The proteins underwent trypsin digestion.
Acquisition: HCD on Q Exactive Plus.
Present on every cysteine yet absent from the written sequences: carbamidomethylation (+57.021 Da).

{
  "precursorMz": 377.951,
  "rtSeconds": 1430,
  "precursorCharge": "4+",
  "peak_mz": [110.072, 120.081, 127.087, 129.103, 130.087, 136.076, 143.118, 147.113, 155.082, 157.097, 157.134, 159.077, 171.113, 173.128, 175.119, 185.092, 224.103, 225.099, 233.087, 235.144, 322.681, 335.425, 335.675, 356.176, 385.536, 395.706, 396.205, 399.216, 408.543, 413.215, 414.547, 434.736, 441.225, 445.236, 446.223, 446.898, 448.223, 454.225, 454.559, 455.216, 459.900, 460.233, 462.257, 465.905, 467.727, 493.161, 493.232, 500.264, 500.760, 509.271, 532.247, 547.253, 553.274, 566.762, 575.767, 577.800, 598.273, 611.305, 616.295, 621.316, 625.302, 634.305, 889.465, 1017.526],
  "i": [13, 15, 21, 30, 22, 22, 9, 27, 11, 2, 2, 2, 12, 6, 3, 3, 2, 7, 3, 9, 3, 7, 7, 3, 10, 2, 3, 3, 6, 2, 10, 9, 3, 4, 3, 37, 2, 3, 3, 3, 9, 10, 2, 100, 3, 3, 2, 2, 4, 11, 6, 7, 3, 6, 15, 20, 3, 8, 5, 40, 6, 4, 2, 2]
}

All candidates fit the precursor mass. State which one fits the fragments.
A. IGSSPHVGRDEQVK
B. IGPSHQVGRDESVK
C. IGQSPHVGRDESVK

Best fit: B

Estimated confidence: secure, 99%
Explained peaks: 147.113 y1+, 462.257 y4+, 395.706 y7++, 1017.526 y9+, 509.271 y9++, 577.800 y10++, 385.536 y10+++, 621.316 y11++, 414.547 y11+++, 446.898 y12+++, 335.425 y12++++, 465.905 y13+++, 171.113 b2+, 129.103 y1-H2O+, 130.087 y1-NH3+, 500.264 y9-H2O++, 500.760 y9-NH3++, 143.118 a2+, 127.087 internal-GP-CO, 155.082 internal-GP, 157.097 internal-VG, 185.092 internal-PS, 225.099 internal-SH, 110.072 H immonium, 335.675 y12++++ iso1